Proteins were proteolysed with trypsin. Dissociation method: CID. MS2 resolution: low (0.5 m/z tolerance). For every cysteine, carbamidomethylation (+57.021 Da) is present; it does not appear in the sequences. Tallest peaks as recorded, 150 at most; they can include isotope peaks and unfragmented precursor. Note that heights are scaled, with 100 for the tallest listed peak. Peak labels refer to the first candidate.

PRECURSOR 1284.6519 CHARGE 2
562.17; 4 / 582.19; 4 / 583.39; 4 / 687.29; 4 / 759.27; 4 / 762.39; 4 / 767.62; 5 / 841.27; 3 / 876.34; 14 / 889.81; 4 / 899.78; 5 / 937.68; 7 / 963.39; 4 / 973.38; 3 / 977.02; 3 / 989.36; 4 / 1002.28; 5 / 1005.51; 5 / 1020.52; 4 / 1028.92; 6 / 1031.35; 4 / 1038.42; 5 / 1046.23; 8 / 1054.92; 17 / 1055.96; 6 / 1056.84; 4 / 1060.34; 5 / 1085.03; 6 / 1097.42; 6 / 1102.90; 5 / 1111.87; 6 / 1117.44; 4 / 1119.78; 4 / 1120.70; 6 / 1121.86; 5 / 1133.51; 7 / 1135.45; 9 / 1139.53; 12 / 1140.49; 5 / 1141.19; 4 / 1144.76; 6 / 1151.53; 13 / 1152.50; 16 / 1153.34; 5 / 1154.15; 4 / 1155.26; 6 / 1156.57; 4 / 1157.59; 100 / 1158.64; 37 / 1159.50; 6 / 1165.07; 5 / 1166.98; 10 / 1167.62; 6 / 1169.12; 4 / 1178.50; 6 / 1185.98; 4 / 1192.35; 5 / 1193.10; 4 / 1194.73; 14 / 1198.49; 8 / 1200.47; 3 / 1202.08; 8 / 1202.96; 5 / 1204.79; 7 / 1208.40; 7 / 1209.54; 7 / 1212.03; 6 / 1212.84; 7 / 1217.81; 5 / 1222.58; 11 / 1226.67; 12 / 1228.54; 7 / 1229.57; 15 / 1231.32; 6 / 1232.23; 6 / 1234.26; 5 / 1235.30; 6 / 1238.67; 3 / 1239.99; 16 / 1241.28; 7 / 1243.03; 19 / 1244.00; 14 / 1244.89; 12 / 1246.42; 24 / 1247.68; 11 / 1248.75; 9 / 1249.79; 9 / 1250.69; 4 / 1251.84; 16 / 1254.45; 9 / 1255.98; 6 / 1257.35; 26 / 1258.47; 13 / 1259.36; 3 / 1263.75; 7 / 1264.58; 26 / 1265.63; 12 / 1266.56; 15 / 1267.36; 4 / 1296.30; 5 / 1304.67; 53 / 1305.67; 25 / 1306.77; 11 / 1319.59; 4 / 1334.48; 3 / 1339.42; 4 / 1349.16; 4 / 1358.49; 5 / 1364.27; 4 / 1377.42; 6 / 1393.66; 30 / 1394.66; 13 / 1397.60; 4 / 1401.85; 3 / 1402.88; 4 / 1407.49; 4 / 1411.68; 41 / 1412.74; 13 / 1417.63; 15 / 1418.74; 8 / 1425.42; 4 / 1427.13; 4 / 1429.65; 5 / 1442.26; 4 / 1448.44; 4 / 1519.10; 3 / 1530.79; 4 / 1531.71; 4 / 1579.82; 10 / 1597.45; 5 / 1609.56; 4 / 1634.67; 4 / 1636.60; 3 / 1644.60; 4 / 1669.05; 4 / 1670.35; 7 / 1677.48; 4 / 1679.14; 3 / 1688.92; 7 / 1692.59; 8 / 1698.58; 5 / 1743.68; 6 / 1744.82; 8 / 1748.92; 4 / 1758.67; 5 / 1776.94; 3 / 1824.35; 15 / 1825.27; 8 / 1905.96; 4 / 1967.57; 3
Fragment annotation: y7 (762.39), y8 +N (876.34), y11 +PAI (1157.59), y12 +F (1304.67), y13 +L (1417.63), y14 +L (1530.79), y16 +GT (1688.92), b9 (1038.42), b10 +L (1151.53), b11 +L (1264.58), b12 +F (1411.68), b14 +PA (1579.82), b17 +INV (1905.96), y11-H2O (1139.53), b10-H2O (1133.51), b12-H2O (1393.66), y11 M+1 (1158.64), b11 M+1 (1265.63), y12 M+1 (1305.67), b12 M+1 (1412.74), y13 M+1 (1418.74), y14 M+1 (1531.71)
Peptide call: LYQMQESGTLLFPAINVNDSVTK
ID confidence: 98%
Mass error: -1.9 ppm | Share of listed intensity explained: 34% | Backbone bonds with an ion: 9 of 22 | Stretches of unproven order: L1-S7, G8-T9, P13-A14, N18-K23